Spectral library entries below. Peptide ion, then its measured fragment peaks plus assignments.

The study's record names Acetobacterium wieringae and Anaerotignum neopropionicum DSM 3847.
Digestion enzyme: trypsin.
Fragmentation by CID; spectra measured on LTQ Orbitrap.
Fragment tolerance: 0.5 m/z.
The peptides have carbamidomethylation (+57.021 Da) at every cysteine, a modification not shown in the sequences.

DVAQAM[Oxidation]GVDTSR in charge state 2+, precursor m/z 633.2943
(526.27, 1000)[y10^2]  (852.42, 680)[y8]  (478.37, 659)[y4]  (624.19, 647)[p-H2O^2]  (781.49, 536)[y7]
(788.40, 413)[b8]  (363.30, 293)[y3]  (615.31, 265)[b6-NH3]  (614.45, 218)  (980.43, 205)[y9]
(616.15, 186)  (490.74, 178)[y9^2]  (485.27, 143)[b5]  (605.98, 139)  (601.36, 136)
(481.85, 129)  (624.82, 125)  (508.69, 110)  (770.52, 99)[b8-H2O]  (903.05, 99)
(592.24, 92)  (566.89, 87)  (617.50, 86)  (602.41, 83)  (515.19, 82)
(600.07, 82)  (569.39, 80)  (1051.58, 80)[y10]  (1004.22, 79)  (789.34, 78)[b8 isotope]
(787.69, 76)  (610.78, 74)  (705.97, 70)  (468.17, 69)[b5-NH3]  (568.28, 65)
(517.58, 56)  (578.66, 53)  (963.44, 52)[y9-NH3]  (576.14, 52)[y11^2]  (414.03, 51)[b4]
Confidence in the match: 99%

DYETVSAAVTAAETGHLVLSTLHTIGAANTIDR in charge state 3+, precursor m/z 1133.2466
(1232.35, 1000)  (1316.97, 835)[y26^2]  (1281.53, 700)[y12 or y25^2]  (1395.89, 683)[y28^2]  (1231.63, 669)[y24^2]
(1396.64, 631)  (1181.37, 510)[y23^2]  (1282.45, 306)  (1352.30, 291)[y27^2]  (1110.18, 266)[y21^2]
(817.48, 232)[y8]  (1168.64, 219)[y11]  (1317.88, 185)  (1101.33, 153)[y21-H2O^2]  (1445.27, 152)[y29^2]
(1291.28, 151)[b25^2]  (997.66, 147)[y30^3]  (1184.49, 141)[b23^2]  (1031.63, 136)[y10]  (1446.04, 135)
(1222.92, 134)[y24-H2O^2]  (995.07, 132)[y19^2]  (1353.14, 131)  (931.27, 131)[y28^3]  (1045.45, 131)[y20^2]
(1612.39, 122)[b32^2]  (1387.10, 120)  (1343.56, 106)  (1182.23, 104)  (930.45, 103)[y9]
(1032.72, 100)[y10 isotope]  (837.39, 99)[b8]  (995.91, 98)  (1095.09, 91)[y32^3]  (918.45, 88)[b9-H2O]
(1019.33, 84)  (1283.45, 84)  (1307.73, 83)  (1046.20, 82)  (1110.98, 80)
Confidence in the match: 99%

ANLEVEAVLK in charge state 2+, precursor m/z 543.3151
(745.37, 1000)  (658.33, 650)[y6]  (858.66, 619)  (787.38, 472)[y7]  (342.29, 470)
(534.66, 452)[p-H2O^2]  (900.41, 413)[y8]  (535.42, 371)  (527.13, 315)[b5]  (229.02, 286)
(559.41, 228)[y5]  (526.42, 226)  (517.79, 190)  (659.55, 189)  (373.45, 181)
(788.52, 179)[y7 isotope]  (411.10, 173)[b4-NH3]  (525.75, 169)  (260.25, 168)[y2]  (901.65, 151)
(299.11, 129)[b3]  (810.16, 120)  (186.08, 120)[b2]  (428.18, 118)[b4]  (923.40, 115)
(697.35, 110)  (412.21, 104)  (939.30, 99)  (809.34, 96)[b8-NH3]  (325.20, 96)
(940.48, 92)  (429.23, 84)  (212.12, 84)  (510.27, 81)[b5-NH3]  (826.39, 67)[b8]
(450.97, 65)[y8^2]  (656.44, 60)[b6]  (383.19, 59)  (856.61, 59)  (430.43, 57)
Confidence in the match: 99%

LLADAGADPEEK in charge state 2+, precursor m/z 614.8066
(1002.50, 1000)[y10]  (745.37, 717)[y7]  (502.31, 577)[y4]  (816.45, 389)[y8]  (931.47, 335)[y9]
(727.27, 295)[b8 or y7-H2O]  (484.38, 217)[b5]  (605.17, 195)  (688.54, 185)[y6]  (528.77, 152)
(501.68, 149)[y10^2]  (227.14, 146)[b2]  (482.42, 144)  (605.86, 128)[p-H2O^2]  (744.76, 92)
(413.31, 91)[b4]  (596.23, 87)  (541.24, 80)[b6]  (953.45, 79)[b10]  (593.88, 75)
(456.27, 72)[a5]  (1082.54, 68)[b11]  (199.06, 65)  (298.08, 59)  (523.18, 57)
(301.19, 56)  (276.12, 55)[y2]  (466.29, 53)  (483.63, 51)  (926.24, 51)
(258.12, 51)[y2-H2O]  (300.13, 46)  (709.32, 45)[b8-H2O]  (984.39, 40)[y10-H2O]  (597.08, 40)
(395.18, 37)[b4-H2O]  (493.00, 36)  (925.24, 33)  (366.99, 32)  (558.34, 32)[y11^2]
Confidence in the match: 99%

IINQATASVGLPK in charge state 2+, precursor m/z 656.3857
(1068.29, 1000)  (647.37, 774)[p-H2O^2]  (772.34, 765)[y8]  (843.52, 726)[y9]  (955.38, 564)[b10]
(644.02, 542)  (1085.41, 464)[y11]  (543.34, 442)[y11^2]  (244.24, 424)[y2]  (357.44, 412)[y3]
(600.38, 358)[y6]  (638.19, 338)  (1050.54, 328)[b11-H2O]  (858.39, 296)  (534.49, 286)[y11-H2O^2]
(1032.35, 277)  (859.10, 224)  (540.34, 204)[b5]  (671.37, 198)[y7]  (646.25, 194)
(815.10, 190)  (414.42, 188)[y4]  (523.30, 185)[b5-NH3]  (628.66, 179)  (971.42, 176)[y10]
(561.70, 163)  (937.45, 157)[b10-H2O]  (820.43, 155)  (637.33, 154)  (570.54, 145)
(930.53, 145)  (226.14, 138)[y2-H2O]  (1051.50, 134)[b11-H2O isotope]  (712.14, 132)[b7]  (694.83, 125)
(635.33, 125)  (1033.52, 123)  (618.72, 120)  (1062.34, 117)  (880.60, 114)[b9-H2O]
Confidence in the match: 99%